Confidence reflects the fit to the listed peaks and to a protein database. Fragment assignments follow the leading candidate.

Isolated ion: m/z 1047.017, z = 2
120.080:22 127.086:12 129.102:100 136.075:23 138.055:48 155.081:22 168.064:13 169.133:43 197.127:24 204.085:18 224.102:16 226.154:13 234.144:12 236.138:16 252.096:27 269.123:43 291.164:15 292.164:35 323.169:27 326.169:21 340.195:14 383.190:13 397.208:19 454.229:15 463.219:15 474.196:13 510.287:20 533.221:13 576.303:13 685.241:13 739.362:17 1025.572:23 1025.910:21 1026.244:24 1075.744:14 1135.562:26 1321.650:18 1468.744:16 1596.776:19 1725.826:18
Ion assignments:
234.144  y2
397.208  y3
510.287  y4
1135.562  y9
1321.650  y11
1468.744  y12
1596.776  y14
1725.826  y15
269.123  b3
252.096  b3-NH3
326.169  internal PVE
383.190  internal GPVE
454.229  internal PVEGA
463.219  internal SDFL
120.080  F immonium
136.075  Y immonium
Proposed peptides:
1. NGPVEGAFSVYSDFLLYKS (0.99)
Molecular formula: C98H141N21O30 | Calculated monoisotopic mass: 2092.0153 Da | Bonds covered: 9 of 18 | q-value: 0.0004 | Protein match: Cathepsin B (CTSB, P07858) | Position in protein: 246-264 | Observed mass: 2092.019 Da | Order not shown by the fragments: N1-P3, G6-A7, S9-V10, Y11-L15, K18-S19

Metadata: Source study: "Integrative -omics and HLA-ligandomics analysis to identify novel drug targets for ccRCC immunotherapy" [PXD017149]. Sample organism: Homo sapiens. Recorded for this sample: material: tumor tissue; clinical group: clear cell renal cell carcinoma; extract: HLA class II peptides (Tü39 and L243 immunoprecipitation). The samples were not digested with a protease. The spectra come from LTQ Orbitrap, and fragmentation was by HCD.